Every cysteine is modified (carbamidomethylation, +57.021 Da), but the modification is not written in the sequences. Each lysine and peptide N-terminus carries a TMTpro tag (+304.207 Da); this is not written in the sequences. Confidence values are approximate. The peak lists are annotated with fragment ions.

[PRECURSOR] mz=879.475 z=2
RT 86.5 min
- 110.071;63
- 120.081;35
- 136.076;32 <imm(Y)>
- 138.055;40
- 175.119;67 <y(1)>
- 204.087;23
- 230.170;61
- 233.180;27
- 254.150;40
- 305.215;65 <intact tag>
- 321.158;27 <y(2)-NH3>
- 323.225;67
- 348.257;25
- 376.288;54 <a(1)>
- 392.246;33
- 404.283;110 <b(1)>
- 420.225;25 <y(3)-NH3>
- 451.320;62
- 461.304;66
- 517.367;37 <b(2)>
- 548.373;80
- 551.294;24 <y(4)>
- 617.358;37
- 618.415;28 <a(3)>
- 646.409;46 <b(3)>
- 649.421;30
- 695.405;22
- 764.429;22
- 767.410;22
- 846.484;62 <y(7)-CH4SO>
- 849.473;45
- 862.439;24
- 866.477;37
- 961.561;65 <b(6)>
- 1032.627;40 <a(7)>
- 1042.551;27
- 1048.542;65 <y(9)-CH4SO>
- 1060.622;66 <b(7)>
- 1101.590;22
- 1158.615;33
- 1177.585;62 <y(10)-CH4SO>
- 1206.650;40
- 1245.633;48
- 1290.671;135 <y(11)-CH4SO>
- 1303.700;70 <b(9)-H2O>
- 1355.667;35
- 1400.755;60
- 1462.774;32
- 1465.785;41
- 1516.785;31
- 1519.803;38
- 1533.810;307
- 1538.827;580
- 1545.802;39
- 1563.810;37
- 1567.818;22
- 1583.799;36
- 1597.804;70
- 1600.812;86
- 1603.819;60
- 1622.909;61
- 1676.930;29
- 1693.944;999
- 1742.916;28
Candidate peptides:
1. VLESDLVM[Oxidation]NVYR (very likely)
Chemical formula: C71[13C]7H129N17[15N]2O24S; Calculated monoisotopic mass: 1756.9354 Da; Share of listed intensity explained: 23%; Bond coverage: 7 of 11; Observed mass: 1756.935 Da; Order taken from the database: S4-L6, N9-Y11
Another precursor seems to contribute: SPGAFDM[Oxidation]SGVGGSLAESVGSPPPAATPTPTPPTR/4 at m/z 879.19, with 617.36 (b(4)), 764.43 (b(5)), 866.48 (y(8)), 1206.65 (y(12)), 1400.76 (y(14))

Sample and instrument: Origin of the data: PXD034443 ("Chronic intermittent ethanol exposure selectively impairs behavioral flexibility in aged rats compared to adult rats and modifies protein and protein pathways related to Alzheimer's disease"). The sample comes from Rattus norvegicus. Experimental condition: material: hippocampus; time: young adult (8 weeks old at start); tmt mix: ethanol gavage and water gavage rats; fraction: 1. The digest was prepared with trypsin. Which instrument? Q Exactive HF.